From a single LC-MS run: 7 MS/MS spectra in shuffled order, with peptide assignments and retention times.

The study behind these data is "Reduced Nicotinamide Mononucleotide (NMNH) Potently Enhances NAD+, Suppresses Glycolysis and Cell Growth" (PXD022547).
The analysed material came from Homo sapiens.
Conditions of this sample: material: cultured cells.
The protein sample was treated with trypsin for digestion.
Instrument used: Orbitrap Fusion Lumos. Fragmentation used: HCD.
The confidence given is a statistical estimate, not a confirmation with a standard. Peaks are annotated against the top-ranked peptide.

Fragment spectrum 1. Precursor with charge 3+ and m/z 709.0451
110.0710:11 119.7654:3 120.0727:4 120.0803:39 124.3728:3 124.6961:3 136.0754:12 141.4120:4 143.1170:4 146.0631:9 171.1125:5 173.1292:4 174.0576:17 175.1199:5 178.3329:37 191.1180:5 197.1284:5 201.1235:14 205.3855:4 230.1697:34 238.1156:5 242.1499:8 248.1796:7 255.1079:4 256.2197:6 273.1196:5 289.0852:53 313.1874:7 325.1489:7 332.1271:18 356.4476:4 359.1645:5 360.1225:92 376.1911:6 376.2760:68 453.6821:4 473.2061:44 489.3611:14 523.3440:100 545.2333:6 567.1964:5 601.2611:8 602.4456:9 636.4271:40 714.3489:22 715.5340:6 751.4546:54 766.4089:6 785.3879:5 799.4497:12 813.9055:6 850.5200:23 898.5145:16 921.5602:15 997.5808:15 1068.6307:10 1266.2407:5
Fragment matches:
mz,ion
376.2760,y1 +K(+229.16)
523.3440,y2 +F
636.4271,y3 +L
751.4546,y4 +D
850.5200,y5 +V
921.5602,y6 +A
1068.6307,y7 +F
174.0576,b1 +(+42.01)-M
289.0852,b2 +D
360.1225,b3 +A
473.2061,b4 +L
601.2611,b5 +Q
714.3489,b6 +L
785.3879,b7 +A
146.0631,a1
332.1271,a3
143.1170,internal AV-CO
171.1125,internal AV
242.1499,internal LQ
255.1079,internal ANS-H2O
273.1196,internal ANS
313.1874,internal ALQ
120.0803,F immonium
230.1697,cleaved tag
Assignment: (+42.01)-MDALQLANSAFAVDLFK(+229.16) (secure)
Another precursor seems to contribute: (+229.16)-QAQIEVVPSASALIIK(+229.16) (3+, m/z 709.10): y2 489.3611, y3 602.4456, b5 799.4497, b6 898.5145, b7 997.5808
RT: 110.6 min

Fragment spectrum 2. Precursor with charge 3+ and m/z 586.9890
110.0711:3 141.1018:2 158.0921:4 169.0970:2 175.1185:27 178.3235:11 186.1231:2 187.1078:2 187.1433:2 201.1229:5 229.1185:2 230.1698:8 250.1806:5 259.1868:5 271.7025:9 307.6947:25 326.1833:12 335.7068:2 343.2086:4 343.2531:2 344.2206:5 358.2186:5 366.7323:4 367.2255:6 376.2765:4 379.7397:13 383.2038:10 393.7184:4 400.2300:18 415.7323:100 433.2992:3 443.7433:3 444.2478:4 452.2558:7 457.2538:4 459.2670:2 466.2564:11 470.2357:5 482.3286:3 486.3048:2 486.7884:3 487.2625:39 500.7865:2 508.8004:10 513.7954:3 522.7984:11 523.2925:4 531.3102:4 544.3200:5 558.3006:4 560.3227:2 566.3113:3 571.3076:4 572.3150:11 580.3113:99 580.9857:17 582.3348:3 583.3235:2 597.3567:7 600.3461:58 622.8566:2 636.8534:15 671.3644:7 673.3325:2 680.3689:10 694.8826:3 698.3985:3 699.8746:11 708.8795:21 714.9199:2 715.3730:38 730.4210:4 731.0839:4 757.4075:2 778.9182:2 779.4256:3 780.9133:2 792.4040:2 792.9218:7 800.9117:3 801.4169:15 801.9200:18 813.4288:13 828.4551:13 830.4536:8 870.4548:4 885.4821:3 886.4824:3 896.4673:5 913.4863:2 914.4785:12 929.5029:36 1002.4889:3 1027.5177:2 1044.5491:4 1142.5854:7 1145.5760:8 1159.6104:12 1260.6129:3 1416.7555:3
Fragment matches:
mz,ion
175.1185,y1 +R
343.2086,y3 +PA
400.2300,y4 +G
487.2625,y5 +S
600.3461,y6 +L
715.3730,y7 +D
828.4551,y8 +L
929.5029,y9 +T
1145.5760,y11 +TD
1260.6129,y12 +D
343.2531,b1 +(+229.16)-L
250.1806,b2^2 +R
307.6947,b3^2 +D
358.2186,b4^2 +T
830.4536,b5 +D
415.7323,b5^2
466.2564,b6^2 +T
522.7984,b7^2 +L
1159.6104,b8 +D
580.3113,b8^2
636.8534,b9^2 +L
680.3689,b10^2 +S
1416.7555,b11 +G
708.8795,b11^2
757.4075,b12^2 +P
792.9218,b13^2 +A
158.0921,y1-NH3
326.1833,y3-NH3
383.2038,y4-NH3
470.2357,y5-NH3
582.3348,y6-H2O
583.3235,y6-NH3
482.3286,b2-NH3
597.3567,b3-NH3
698.3985,b4-NH3
813.4288,b5-NH3
913.4863,b6-H2O
914.4785,b6-NH3
457.2538,b6-H2O^2
513.7954,b7-H2O^2
1142.5854,b8-NH3
571.3076,b8-H2O^2
671.3644,b10-H2O^2
699.8746,b11-H2O^2
580.9857,precursor-H2O^3
141.1018,internal PA-CO
169.0970,internal PA
201.1229,internal LS
229.1185,internal LD
230.1698,cleaved tag
Assignment: (+229.16)-LRDTDTLDLSGPAR (secure)
RT: 44.8 min

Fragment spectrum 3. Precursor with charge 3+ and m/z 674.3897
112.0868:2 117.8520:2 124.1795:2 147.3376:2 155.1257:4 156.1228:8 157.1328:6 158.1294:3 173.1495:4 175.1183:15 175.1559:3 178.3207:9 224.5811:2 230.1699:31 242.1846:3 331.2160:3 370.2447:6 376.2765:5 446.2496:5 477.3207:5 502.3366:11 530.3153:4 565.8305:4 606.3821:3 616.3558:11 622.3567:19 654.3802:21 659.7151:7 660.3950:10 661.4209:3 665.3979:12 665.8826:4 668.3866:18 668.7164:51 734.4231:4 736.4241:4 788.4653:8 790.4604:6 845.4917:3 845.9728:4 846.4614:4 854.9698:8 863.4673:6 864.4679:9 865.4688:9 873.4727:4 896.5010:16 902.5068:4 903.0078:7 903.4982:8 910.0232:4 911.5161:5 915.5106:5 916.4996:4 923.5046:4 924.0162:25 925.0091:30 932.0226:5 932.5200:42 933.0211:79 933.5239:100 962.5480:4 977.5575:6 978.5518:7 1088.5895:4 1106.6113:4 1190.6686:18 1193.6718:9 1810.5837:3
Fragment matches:
mz,ion
175.1183,y1 +R
661.4209,y3 +K(+229.16)E
331.2160,y3^2
790.4604,y4 +E
962.5480,y6 +AT
660.3950,y7^2 +K(+229.16)
788.4653,y9^2 +QQ
446.2496,b2 +(+229.16)-SE
530.3153,b5^2 +QQK(+229.16)
565.8305,b6^2 +A
616.3558,b7^2 +T
924.0162,b10^2 +EK(+229.16)E
915.5106,b10-NH3^2
668.3866,precursor-H2O^3
668.7164,precursor-NH3^3
112.0868,R-NH3 immonium
230.1699,cleaved tag
Assignment: (+229.16)-SEQQK(+229.16)ATEK(+229.16)ER (secure)
RT: 20.9 min

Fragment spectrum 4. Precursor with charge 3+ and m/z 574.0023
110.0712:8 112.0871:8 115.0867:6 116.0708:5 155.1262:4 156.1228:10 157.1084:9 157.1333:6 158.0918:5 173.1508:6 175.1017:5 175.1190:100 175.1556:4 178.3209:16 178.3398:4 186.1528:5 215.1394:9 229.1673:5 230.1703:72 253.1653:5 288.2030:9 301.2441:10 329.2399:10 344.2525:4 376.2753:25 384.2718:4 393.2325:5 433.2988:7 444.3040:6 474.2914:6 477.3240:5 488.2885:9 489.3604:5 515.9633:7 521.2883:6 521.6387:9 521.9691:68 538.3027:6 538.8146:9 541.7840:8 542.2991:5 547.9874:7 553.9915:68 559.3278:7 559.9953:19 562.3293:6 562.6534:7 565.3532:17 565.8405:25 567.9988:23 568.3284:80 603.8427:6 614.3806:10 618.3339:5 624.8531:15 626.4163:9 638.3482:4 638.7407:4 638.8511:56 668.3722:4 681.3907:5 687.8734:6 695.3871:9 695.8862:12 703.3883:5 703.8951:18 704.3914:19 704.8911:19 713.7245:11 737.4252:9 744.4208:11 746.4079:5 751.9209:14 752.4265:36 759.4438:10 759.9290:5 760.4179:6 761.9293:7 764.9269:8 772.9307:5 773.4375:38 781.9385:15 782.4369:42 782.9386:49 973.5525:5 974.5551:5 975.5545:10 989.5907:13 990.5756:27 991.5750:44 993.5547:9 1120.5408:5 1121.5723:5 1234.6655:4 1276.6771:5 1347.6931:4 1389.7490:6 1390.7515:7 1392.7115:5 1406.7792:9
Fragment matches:
mz,ion
175.1190,y1 +R
444.3040,y3 +IR
329.2399,b1 +(+229.16)-V
975.5545,b4 +C(+57.02)K(+229.16)E
488.2885,b4^2
538.8146,b5^2 +T
1276.6771,b7 +AE
638.8511,b7^2
695.3871,b8^2 +I
773.4375,b9^2 +R
157.1084,y1-H2O
158.0918,y1-NH3
687.8734,y9-NH3^2
764.9269,b9-NH3^2
301.2441,a1
567.9988,precursor-H2O^3
568.3284,precursor-NH3^3
112.0871,R-NH3 immonium
230.1703,cleaved tag
695.8862,b8^2 M+1
Assignment: (+229.16)-VC(+57.02)K(+229.16)ETAEIRR (probable)
RT: 26.2 min

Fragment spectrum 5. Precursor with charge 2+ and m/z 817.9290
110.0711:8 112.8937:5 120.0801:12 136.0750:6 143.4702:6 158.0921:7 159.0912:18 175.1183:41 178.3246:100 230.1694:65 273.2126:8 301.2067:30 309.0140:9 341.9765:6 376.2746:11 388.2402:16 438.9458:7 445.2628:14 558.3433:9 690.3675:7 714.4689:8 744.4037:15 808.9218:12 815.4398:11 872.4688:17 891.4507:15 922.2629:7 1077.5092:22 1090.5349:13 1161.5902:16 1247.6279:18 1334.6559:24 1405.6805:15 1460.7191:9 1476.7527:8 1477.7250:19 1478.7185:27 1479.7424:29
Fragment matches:
mz,ion
175.1183,y1 +R
891.4507,y8
1077.5092,y10 +GE
1247.6279,y12 +GL
1334.6559,y13 +S
301.2067,b1 +(+229.16)-A
388.2402,b2 +S
445.2628,b3 +G
558.3433,b4 +L
744.4037,b6 +GE
815.4398,b7 +A
872.4688,b8 +G
1090.5349,b10 +MS
1161.5902,b11 +A
1460.7191,b13 +WL
158.0921,y1-NH3
273.2126,a1
808.9218,precursor-H2O^2
159.0912,W immonium
230.1694,cleaved tag
Assignment: (+229.16)-ASGLGEAGMSAWLR (secure)
RT: 66.7 min

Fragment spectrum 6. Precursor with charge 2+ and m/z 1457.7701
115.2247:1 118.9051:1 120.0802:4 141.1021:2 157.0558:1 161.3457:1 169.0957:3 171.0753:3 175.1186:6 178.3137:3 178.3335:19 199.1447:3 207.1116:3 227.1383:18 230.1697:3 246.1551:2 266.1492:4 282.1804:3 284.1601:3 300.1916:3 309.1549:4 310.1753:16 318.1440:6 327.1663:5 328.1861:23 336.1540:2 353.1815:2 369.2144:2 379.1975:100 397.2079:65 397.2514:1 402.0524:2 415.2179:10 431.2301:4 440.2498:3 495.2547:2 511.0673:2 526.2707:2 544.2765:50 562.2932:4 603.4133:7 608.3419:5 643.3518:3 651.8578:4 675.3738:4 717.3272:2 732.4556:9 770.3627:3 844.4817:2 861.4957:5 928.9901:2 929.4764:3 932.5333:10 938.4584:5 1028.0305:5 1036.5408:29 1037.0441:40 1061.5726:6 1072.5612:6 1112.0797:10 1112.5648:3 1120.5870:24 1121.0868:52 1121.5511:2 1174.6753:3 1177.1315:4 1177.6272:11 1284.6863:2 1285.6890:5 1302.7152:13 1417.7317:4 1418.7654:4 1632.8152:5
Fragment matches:
mz,ion
175.1186,y1 +R
246.1551,y2 +A
603.4133,y3 +K(+229.16)
732.4556,y4 +E
861.4957,y5 +E
932.5333,y6 +A
1061.5726,y7 +E
1302.7152,y9 +QL
1417.7317,y10 +D
1036.5408,y16^2
1120.5870,y18^2 +PA
1177.1315,y19^2 +L
227.1383,b2 +(+42.01)-AL
328.1861,b3 +T
415.2179,b4 +S
675.3738,b6 +FL
1285.6890,y9-NH3
1028.0305,y16-NH3^2
1112.0797,y18-NH3^2
310.1753,b3-H2O
397.2079,b4-H2O
544.2765,b5-H2O
199.1447,a2
300.1916,a3
141.1021,internal PA-CO
169.0957,internal PA
266.1492,internal PAP
282.1804,internal LPA
309.1549,internal PTQ-H2O
318.1440,internal TSF-H2O
327.1663,internal PTQ
336.1540,internal TSF
440.2498,internal PTQL
495.2547,internal PAPTQ
608.3419,internal PAPTQL
120.0802,F immonium
230.1697,cleaved tag
1037.0441,y16^2 M+1
1121.0868,y18^2 M+1
Assignment: (+42.01)-ALTSFLPAPTQLSQDQLEAEEK(+229.16)AR (secure)
RT: 93.9 min

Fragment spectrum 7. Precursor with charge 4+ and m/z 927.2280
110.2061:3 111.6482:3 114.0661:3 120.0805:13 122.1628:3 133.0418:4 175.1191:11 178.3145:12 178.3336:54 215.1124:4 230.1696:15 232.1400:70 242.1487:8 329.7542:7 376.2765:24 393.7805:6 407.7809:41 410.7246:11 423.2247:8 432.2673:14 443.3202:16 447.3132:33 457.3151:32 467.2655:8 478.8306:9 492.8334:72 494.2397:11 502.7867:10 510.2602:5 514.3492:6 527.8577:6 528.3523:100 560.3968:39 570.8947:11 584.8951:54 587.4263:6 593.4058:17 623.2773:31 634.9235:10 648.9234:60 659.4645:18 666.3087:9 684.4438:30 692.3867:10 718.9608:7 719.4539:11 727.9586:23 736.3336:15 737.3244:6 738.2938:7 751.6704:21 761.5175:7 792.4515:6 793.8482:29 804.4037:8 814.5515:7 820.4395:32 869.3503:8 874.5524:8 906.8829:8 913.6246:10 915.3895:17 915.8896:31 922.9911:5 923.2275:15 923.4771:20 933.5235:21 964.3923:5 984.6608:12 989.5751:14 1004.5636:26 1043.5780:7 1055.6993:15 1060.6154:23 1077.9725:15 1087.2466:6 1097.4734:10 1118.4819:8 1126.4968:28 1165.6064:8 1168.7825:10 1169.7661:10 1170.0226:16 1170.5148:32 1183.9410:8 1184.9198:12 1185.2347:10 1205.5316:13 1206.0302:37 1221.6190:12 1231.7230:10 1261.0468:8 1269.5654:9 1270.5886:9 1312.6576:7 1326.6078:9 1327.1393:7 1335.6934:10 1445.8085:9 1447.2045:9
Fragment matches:
mz,ion
175.1191,y1 +R
232.1400,y2 +G
494.2397,y4 +FD
623.2773,y5 +E
869.3503,y7 +MD
736.3336,y12^2
793.8482,y13^2 +D
915.3895,y15^2 +QD
1077.9725,y18^2 +PLD
1126.4968,y19^2 +P
1170.0226,y20^2 +S
1205.5316,y21^2 +A
1269.5654,y22^2 +Q
587.4263,b1 +(+229.16)-K(+229.16)
814.5515,b3 +VQ
407.7809,b3^2
913.6246,b4 +V
457.3151,b4^2
984.6608,b5 +A
492.8334,b5^2
1055.6993,b6 +A
528.3523,b6^2
1168.7825,b7 +L
584.8951,b7^2
648.9234,b8^2 +Q
684.4438,b9^2 +A
727.9586,b10^2 +S
1060.6154,b16^2
215.1124,y2-NH3
906.8829,y15-NH3^2
964.3923,y16-NH3^2
1261.0468,y22-NH3^2
718.9608,b10-H2O^2
242.1487,internal LQ
423.2247,internal PPLD
666.3087,internal PPLDQD
120.0805,F immonium
230.1696,cleaved tag
915.8896,y15^2 M+1
1170.5148,y20^2 M+1
1206.0302,y21^2 M+1
Assignment: (+229.16)-K(+229.16)VQVAALQASPPLDQDDRAFEVMDEFDGR (secure)
RT: 80.8 min